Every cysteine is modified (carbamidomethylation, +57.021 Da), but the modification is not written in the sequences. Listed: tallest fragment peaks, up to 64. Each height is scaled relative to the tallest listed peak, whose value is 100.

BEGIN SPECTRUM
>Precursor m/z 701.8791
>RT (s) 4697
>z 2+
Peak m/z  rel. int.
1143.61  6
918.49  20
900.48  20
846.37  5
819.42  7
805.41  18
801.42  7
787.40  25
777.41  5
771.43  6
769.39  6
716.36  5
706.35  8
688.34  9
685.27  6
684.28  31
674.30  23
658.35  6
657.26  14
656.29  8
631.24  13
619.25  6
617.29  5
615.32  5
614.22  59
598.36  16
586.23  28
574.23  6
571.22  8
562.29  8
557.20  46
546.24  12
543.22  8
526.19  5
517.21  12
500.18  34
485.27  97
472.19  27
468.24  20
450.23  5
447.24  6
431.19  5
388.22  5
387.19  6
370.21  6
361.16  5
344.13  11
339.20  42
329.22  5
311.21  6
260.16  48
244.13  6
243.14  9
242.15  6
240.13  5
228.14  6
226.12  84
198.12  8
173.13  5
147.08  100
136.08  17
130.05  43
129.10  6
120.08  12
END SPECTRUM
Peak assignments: 147.08 (y1), 260.16 (y2), 388.22 (y3), 485.27 (y4), 598.36 (y5), 244.13 (b3), 805.41 (b8), 918.49 (b9), 1143.61 (b11), 130.05 (y1-NH3), 242.15 (y2-H2O), 243.14 (y2-NH3), 370.21 (y3-H2O), 226.12 (b3-H2O), 339.20 (b4-H2O), 468.24 (b5-H2O), 615.32 (b6-H2O), 716.36 (b7-H2O), 787.40 (b8-H2O), 900.48 (b9-H2O), 129.10 (a2), 777.41 (a8), 387.19 (int(GSIE)), 120.08 (imm F)
Assignment: VGSIEFTALPQLQ
Certainty: almost certain, 99%
Mods: none
Formula: C64H103N15O20
Precursor error: -4.8 ppm
Source protein: DNA, SC023 (AO090023000905, Q2UGB5)
Residues: 116-128
Organism: Aspergillus oryzae
Cleavage: one end was not made by the enzyme
Residues whose order the peaks leave open: V1-S3, I4-A8

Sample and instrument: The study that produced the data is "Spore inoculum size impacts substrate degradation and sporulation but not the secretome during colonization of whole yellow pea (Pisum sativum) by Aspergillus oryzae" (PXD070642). Species listed for the study: Lathyrus oleraceus and Aspergillus oryzae RIB40. Experimental condition: material: aqueous extract of colonized pea; time: 7 days; medium: whole yellow pea (solid-state fermentation). Protein cleavage by trypsin. Analysis was carried out on Orbitrap Exploris 480.